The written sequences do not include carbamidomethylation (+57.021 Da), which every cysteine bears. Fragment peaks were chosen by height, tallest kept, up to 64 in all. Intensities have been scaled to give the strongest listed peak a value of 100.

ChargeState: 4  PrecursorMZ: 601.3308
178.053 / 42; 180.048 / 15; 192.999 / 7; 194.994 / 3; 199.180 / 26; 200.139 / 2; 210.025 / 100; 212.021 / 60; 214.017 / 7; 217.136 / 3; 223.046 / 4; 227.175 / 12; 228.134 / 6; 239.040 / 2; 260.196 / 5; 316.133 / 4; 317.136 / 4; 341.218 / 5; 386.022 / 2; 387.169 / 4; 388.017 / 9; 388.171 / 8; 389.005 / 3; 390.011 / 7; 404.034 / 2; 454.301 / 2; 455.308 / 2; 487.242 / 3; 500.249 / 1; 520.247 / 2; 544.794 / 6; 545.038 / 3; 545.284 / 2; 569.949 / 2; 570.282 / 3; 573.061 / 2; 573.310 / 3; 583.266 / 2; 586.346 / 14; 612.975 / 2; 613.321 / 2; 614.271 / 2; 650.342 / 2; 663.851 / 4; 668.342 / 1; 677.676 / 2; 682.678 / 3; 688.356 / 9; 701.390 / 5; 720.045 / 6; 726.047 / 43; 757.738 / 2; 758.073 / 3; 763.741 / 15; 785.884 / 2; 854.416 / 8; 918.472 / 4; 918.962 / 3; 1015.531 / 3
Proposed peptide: LLLNIKHDETHTQEKNEVLK
Confidence: confident, 99%
Modified residues: none
Elemental formula: C105H176N30O34
Calculated monoisotopic mass: 2401.2965 Da
Precursor error: -1.0 ppm
Bonds covered: 11 of 19
Organism: Homo sapiens
Observed mass: 2401.294 Da
Peaks accounted for: 260.20 [y2], 544.79 [y9++], 613.32 [y10++], 663.85 [y11++], 785.88 [y13++], 854.42 [y14++], 569.95 [y14+++], 918.47 [y15++], 650.34 [y16+++], 688.36 [y17+++], 726.05 [y18+++], 763.74 [y19+++], 573.06 [y19++++], 227.18 [b2], 454.30 [b4], 199.18 [a2], 341.22 [LLN internal], 570.28 [y14+++ M+1], 573.31 [y19++++ M+1]

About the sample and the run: Material from Homo sapiens was analysed. Conditions of this sample: strain: HEK293T; material: cells; genotype: FLAG-KAP1 overexpression. The peptides result from digestion with trypsin. How were the spectra acquired? On Q Exactive, using HCD.